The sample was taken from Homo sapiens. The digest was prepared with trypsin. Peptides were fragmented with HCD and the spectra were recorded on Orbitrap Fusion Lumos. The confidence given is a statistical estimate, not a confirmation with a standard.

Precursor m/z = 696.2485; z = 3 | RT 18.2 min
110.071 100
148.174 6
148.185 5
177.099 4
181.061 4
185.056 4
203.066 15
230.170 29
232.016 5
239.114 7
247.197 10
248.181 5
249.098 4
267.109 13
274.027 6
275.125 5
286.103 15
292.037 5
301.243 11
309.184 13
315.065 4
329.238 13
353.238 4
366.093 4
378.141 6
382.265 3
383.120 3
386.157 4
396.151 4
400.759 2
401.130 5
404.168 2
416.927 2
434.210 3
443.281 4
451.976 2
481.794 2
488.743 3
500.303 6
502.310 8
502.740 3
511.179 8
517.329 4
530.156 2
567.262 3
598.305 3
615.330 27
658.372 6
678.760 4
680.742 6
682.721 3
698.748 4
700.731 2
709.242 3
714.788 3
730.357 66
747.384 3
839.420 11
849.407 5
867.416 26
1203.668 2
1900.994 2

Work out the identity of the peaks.
110.071 [H immonium] | 203.066 [y2-H3PO4] | 230.170 [tag ion] | 239.114 [internal-HE-CO] | 249.098 [internal-HE-H2O] | 267.109 [internal-HE] | 275.125 [internal-HH] | 301.243 [a1] | 329.238 [b1] | 378.141 [internal-HEE-H2O] | 386.157 [internal-HHE-H2O] | 396.151 [internal-HEE] | 404.168 [internal-HHE] | 434.210 [b6++] | 443.281 [b2] | 500.303 [b3] | 502.740 [b7++] | 511.179 [internal-HEED] | 567.262 [b8++] | 598.305 [b4-NH3] | 615.330 [b4] | 730.357 [b5] | 839.420 [a6] | 849.407 [b6-H2O] | 867.416 [b6]

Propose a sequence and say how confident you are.
(+229.16)-VNGDDHHEEDM(+15.99)DM(+15.99)S(+79.97)D [firm]